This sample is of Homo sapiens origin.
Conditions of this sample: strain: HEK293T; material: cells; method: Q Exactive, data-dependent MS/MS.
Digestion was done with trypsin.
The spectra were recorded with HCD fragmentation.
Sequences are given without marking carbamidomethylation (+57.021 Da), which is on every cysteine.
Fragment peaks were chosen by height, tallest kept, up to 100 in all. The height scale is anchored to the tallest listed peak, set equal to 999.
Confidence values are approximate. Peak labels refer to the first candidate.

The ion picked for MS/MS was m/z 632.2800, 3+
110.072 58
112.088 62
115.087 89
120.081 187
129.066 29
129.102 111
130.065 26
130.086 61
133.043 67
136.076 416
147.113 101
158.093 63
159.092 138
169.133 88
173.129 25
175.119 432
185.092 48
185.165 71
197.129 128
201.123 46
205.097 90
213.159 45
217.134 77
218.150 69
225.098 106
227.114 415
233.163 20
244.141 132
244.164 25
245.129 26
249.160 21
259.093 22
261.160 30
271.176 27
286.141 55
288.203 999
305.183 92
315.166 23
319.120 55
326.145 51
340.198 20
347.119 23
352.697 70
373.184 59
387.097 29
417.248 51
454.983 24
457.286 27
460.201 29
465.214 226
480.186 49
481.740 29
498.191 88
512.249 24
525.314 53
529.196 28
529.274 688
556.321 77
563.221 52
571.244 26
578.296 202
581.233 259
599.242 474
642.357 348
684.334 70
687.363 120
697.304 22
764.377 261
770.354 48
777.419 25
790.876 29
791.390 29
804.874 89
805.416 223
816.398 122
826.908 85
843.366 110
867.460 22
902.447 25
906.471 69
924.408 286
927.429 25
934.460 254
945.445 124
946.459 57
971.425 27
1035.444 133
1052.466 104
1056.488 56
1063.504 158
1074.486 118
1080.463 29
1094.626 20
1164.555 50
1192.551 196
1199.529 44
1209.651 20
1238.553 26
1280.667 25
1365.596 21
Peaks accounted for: y1 +K 147.113, y2 +A 218.150, y3 +S 305.183, y4 +C 465.214, y5 +L 578.296, y6 +W 764.377, y7 +C 924.408, y8 +Q 1052.466, y9 +F 1199.529, b2 +SH 225.098, b3 +T 326.145, b5 +GD 498.191, b6 +T 599.242, b8 +PF 843.366, b9 +Q 971.425, y1-H2O 129.102, y1-NH3 130.086, y2-NH3 201.123, y8-NH3 1035.444, b5-H2O 480.186, b6-H2O 581.233, a6 571.244, internal PFQ 373.184, internal CWL 460.201, imm. H 110.072, imm. F 120.081, imm. C(cam) 133.043, imm. W 159.092
Peptide: SHTGDTPFQCWLCSAK
Confidence: 99%
PTMs: only the fixed ones; Monoisotopic mass: 1893.8138 Da; Share of listed intensity explained: 32%; Source protein: Zinc finger protein 64 (ZFP64, Q9NTW7); Protein positions: 407-422; Species: Homo sapiens; Order not fixed by the main ion series: S1-H2, G4-D5